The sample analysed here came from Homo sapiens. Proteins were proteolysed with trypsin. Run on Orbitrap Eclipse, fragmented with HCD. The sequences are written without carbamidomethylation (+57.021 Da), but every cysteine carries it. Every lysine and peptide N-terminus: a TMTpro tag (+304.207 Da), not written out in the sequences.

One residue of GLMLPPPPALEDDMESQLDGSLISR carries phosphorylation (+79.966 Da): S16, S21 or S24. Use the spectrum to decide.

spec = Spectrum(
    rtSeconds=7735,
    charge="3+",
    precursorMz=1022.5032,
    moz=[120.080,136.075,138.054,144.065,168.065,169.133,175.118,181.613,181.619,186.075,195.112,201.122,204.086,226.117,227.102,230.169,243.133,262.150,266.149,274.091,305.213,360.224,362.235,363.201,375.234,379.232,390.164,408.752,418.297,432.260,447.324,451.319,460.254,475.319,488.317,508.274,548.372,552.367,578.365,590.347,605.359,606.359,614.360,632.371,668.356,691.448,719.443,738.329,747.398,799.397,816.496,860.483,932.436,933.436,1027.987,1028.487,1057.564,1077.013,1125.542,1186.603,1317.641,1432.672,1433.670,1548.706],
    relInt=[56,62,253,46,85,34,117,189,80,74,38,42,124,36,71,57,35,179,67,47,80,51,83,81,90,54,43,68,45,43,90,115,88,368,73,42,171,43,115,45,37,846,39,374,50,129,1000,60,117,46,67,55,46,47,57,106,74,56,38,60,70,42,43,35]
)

On the basis of y6 at 632.371, y7 at 747.398 and y8 at 860.483, the site that fits is S16, not S21. Placement on S16 fits y2 at 262.150, y6 at 632.371 and y7 at 747.398; placement on S24 does not. It sits on S16: GLMLPPPPALEDDMES(+79.97)QLDGSLISR.

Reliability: 0.99
Fragment matches: y1 at 175.118, int(PP) at 195.112, int(SL) at 201.122, int(LE) at 243.133, y2 at 262.150, int(PPA) at 266.149, whole tag at 305.213, b1 at 362.235, int(PPPA) at 363.201, y3 at 375.234, int(PPAL) at 379.232, a2 at 447.324, int(PPPPA) at 460.254, b2 at 475.319, y4 at 488.317, int(PPALE) at 508.274, a3 at 578.365, b3 at 606.359, y6-18 at 614.360, y6 at 632.371, a4 at 691.448, b4 at 719.443, y7 at 747.398, b5 at 816.496, y8 at 860.483, y19-98(2+) at 1027.987, y19-98(2+) iso1 at 1028.487, y10-98 at 1057.564, y11-98 at 1186.603, y12-98 at 1317.641, y13-98 at 1432.672, y13-98 iso1 at 1433.670